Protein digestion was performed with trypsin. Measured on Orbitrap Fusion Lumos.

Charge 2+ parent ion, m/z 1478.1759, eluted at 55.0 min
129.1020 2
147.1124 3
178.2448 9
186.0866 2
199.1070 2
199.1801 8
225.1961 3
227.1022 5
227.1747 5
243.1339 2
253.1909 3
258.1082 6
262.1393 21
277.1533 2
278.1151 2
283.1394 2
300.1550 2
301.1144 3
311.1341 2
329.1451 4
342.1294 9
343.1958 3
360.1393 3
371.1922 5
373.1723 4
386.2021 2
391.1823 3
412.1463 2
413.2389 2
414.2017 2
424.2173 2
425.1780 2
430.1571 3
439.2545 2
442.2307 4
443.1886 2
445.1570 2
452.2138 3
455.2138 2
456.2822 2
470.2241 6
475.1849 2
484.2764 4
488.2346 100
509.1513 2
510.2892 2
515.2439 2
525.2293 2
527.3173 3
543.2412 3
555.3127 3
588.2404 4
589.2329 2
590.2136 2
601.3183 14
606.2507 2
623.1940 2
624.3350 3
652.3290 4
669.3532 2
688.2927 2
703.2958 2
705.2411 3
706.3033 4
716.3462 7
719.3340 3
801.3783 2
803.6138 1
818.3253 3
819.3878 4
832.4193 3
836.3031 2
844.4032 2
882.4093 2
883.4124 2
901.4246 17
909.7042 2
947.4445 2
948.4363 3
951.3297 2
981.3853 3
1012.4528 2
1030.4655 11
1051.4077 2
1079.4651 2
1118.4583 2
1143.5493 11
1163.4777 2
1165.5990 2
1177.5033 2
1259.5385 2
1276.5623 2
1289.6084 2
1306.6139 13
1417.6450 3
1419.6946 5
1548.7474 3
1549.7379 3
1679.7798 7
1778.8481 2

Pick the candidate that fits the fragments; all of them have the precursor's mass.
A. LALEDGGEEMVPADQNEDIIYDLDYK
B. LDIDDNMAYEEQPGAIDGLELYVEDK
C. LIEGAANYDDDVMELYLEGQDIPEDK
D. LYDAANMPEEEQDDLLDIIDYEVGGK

Final answer: C, LIEGAANYDDDVMELYLEGQDIPEDK. Count the b and y ions that match: 1 for A, 3 for B, 24 for C and 3 for D.

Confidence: secure
Identified fragments: 147.11 (y1), 262.14 (y2), 391.18 (y3), 488.23 (y4), 601.32 (y5), 716.35 (y6), 844.40 (y7), 901.42 (y8), 1030.47 (y9), 1143.55 (y10), 1306.61 (y11), 1419.69 (y12), 1548.75 (y13), 1679.78 (y14), 1778.85 (y15), 227.17 (b2), 413.24 (b4), 484.28 (b5), 555.31 (b6), 669.35 (b7), 832.42 (b8), 947.44 (b9), 1177.50 (b11), 1276.56 (b12), 129.10 (y1-H2O), 373.17 (y3-H2O), 470.22 (y4-H2O), 883.41 (y8-H2O), 1012.45 (y9-H2O), 652.33 (b7-NH3), 1259.54 (b12-NH3), 199.18 (a2), 456.28 (a5), 527.32 (a6), 186.09 (int AN), 199.11 (int PE-CO), 227.10 (int PE), 243.13 (int IE), 258.11 (int EGA), 277.15 (int LY), 278.12 (int NY), 300.16 (int IEG), 301.11 (int GQD), 329.15 (int EGAA), 342.13 (int PED), 371.19 (int IEGA), 430.16 (int EGQD), 445.16 (int DDDV), 455.21 (int DIPE), 475.18 (int DVME), 509.15 (int YDDD), 1549.74 (y13 13C)